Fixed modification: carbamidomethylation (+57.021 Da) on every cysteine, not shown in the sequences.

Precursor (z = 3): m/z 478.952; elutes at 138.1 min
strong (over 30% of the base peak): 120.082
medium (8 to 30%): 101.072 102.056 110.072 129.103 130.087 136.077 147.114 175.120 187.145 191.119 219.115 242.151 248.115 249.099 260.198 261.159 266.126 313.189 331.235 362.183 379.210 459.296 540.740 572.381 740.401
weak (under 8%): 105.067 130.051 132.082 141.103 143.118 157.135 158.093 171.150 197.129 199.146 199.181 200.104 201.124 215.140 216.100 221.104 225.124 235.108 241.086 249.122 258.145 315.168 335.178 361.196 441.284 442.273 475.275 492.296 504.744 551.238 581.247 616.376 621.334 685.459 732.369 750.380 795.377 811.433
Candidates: {"QHIIEEILQAIK": 0.99}
Modifications: none; Chemical formula: C65H111N17O19; Calculated monoisotopic mass: 1433.8242 Da; Organism: Candida albicans; Neutral mass: 1433.834 Da; Order not shown by the fragments: Q1-H2
Labelled peaks:
| m/z | ion |
|---|---|
| 147.114 | y(1) |
| 260.198 | y(2) |
| 331.235 | y(3) |
| 459.296 | y(4) |
| 572.381 | y(5) |
| 685.459 | y(6) |
| 266.126 | b(2) |
| 379.210 | b(3) |
| 492.296 | b(4) |
| 621.334 | b(5) |
| 750.380 | b(6) |
| 129.103 | y(1)-H2O |
| 130.087 | y(1)-NH3 |
| 441.284 | y(4)-H2O |
| 442.273 | y(4)-NH3 |
| 248.115 | b(2)-H2O |
| 249.099 | b(2)-NH3 |
| 361.196 | b(3)-H2O |
| 362.183 | b(3)-NH3 |
| 732.369 | b(6)-H2O |
| 101.072 | a(1) |
| 313.189 | int LQA |
| 102.056 | immonium E |
| 110.072 | immonium H |

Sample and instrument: The specimen is from Candida albicans. Sample details: material: isolated mitochondria; extract: FASP trypsin digest. The protein sample was treated with trypsin for digestion. These are HCD spectra acquired on LTQ Orbitrap Elite.